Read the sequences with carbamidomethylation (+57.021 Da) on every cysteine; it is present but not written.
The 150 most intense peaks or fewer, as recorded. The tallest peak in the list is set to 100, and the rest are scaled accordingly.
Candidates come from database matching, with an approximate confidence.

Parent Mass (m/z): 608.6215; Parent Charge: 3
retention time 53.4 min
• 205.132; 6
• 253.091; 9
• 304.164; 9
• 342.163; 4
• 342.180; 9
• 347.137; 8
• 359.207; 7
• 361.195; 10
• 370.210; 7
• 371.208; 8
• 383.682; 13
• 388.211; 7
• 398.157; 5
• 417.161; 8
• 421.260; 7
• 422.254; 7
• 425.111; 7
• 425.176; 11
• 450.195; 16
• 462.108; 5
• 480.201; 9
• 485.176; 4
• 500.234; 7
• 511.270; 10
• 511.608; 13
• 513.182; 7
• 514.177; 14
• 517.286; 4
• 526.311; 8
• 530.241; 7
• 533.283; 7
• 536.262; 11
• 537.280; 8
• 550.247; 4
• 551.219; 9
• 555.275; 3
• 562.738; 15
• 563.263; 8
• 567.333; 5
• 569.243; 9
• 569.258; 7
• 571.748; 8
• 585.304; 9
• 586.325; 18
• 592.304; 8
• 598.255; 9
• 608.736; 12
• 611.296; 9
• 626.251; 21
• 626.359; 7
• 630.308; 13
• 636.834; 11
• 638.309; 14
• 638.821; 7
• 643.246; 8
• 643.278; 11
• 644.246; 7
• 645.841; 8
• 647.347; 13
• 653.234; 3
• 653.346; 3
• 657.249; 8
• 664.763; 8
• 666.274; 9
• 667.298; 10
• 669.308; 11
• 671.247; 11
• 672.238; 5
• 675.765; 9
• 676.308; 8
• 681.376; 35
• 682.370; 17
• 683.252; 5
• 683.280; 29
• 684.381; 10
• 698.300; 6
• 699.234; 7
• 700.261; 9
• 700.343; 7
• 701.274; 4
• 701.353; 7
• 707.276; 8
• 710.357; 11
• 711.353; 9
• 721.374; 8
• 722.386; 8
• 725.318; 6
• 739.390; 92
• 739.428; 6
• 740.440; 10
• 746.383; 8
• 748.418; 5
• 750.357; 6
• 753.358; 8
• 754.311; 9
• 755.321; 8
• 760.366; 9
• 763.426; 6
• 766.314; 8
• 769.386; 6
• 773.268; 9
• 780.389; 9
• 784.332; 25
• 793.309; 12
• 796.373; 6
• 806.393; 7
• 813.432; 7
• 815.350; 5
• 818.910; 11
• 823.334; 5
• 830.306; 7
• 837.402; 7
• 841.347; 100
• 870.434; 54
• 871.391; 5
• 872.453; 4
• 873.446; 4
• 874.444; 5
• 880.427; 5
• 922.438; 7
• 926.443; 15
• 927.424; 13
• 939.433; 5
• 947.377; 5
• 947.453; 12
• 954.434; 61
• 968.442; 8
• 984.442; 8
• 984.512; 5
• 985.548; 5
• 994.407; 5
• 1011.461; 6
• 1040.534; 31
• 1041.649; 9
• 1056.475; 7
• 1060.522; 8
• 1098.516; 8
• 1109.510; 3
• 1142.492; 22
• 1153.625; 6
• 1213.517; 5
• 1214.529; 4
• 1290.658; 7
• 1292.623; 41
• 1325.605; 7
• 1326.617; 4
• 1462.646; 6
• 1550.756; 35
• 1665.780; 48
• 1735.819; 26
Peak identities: 585.30: y5, 682.37: y6 +P, 739.39: y7 +G, 870.43: y8 +M, 1040.53: y10 +GI, 1153.63: y11 +L, 1290.66: y12 +H, 645.84: y12²⁺, 710.36: y13²⁺ +E, 1550.76: y14 +M, 1665.78: y15 +D, 671.25: b6, 784.33: b7 +L, 841.35: b8 +G, 954.43: b9 +I, 1142.49: b11 +MG, 571.75: b11²⁺, 653.23: b6-H2O, 766.31: b7-H2O, 823.33: b8-H2O, 562.74: b11-H2O²⁺, 643.25: a6, 342.18: int. PMI, 417.16: int. MGPM, 536.26: int. PMIHG, 644.25: a6 13C
Likeliest peptide: SADMEHLGIMGPMIHGK
How sure: confident
Calculated monoisotopic mass: 1822.8528 Da
Intensity explained: 37%
Bonds covered: 11 of 16
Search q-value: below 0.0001
Residues whose order the peaks leave open: S1-A2, M13-K17

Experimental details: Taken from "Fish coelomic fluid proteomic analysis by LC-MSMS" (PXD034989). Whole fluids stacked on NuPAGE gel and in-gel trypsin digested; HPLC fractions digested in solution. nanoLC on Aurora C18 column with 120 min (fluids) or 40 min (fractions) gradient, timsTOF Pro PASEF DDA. Peptides were produced with trypsin as the protease. Instrument = timsTOF Pro.